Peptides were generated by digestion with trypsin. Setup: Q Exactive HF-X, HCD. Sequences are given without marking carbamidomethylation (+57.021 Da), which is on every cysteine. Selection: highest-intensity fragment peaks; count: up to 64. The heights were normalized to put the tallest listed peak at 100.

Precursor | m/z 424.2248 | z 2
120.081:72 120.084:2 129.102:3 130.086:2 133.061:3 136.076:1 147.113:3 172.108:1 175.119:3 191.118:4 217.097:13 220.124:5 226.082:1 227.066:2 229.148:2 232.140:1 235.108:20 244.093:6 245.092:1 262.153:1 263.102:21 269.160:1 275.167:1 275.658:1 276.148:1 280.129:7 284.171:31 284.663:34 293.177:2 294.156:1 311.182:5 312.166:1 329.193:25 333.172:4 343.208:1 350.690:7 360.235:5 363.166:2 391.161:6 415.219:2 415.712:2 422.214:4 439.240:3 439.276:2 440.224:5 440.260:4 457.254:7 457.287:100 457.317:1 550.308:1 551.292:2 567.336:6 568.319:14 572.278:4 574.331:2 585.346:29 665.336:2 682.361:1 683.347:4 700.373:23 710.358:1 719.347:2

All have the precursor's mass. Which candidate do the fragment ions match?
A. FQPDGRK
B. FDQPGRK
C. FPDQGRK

The answer is B. In terms of matched b and y ions, the counts are 4 for A, 10 for B and 4 for C.

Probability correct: 0.98
Labelled peaks: 120.081: imm. F; 129.102: y1-18; 130.086: y1-17; 147.113: y1; 229.148: y4(2+); 235.108: a2; 244.093: internal DQ; 245.092: b2-18; 263.102: b2; 284.663: y5-17(2+); 293.177: y5(2+); 311.182: internal PGR; 343.208: y3-17; 350.690: y6(2+); 360.235: y3; 363.166: a3; 391.161: b3; 415.219: parent-18(2+); 415.712: parent-17(2+); 439.240: internal QPGR; 439.276: y4-18; 440.260: y4-17; 457.287: y4; 568.319: y5-17; 585.346: y5; 682.361: y6-18; 683.347: y6-17; 700.373: y6